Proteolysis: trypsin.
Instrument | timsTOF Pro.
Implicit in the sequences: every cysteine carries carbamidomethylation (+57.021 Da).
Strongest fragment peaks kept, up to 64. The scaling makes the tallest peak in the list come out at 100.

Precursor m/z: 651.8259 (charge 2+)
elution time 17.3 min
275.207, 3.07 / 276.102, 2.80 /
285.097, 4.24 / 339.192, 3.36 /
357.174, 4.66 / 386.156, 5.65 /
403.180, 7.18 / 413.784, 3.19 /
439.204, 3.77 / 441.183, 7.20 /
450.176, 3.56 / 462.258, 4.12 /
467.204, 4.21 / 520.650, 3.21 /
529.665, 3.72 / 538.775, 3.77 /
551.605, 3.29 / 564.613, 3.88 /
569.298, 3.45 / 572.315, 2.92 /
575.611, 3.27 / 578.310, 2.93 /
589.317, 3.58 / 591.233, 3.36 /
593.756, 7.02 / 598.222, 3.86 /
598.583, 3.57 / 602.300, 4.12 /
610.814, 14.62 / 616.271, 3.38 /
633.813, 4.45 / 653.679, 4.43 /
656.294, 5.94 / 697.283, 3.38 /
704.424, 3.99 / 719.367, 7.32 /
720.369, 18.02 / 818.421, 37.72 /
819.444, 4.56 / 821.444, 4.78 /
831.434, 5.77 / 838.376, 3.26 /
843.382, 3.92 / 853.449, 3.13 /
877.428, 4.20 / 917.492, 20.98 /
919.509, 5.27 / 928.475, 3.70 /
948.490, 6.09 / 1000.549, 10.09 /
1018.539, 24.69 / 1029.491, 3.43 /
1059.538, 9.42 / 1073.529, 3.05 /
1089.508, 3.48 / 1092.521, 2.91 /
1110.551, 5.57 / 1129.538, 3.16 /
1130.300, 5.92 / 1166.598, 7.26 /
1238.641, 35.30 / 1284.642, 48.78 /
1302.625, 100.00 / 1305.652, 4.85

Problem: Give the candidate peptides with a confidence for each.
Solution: M(ox)HTVVEQVTSR, 99%

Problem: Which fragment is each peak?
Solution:
ion	m/z
y4	462.26
y6	719.37
y7	818.42
y8	917.49
y9	1018.54
y10++	578.31
b2	285.10
b3	386.16
b6++	357.17
y5-H2O	572.32
y9-H2O	1000.55
y10-H2O++	569.30
b4-H2O	467.20
precursor	1302.63

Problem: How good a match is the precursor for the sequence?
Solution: The theoretical m/z is 651.8272, which gives an error of -1.9 ppm.

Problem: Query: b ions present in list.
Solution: b2, b3 and b6.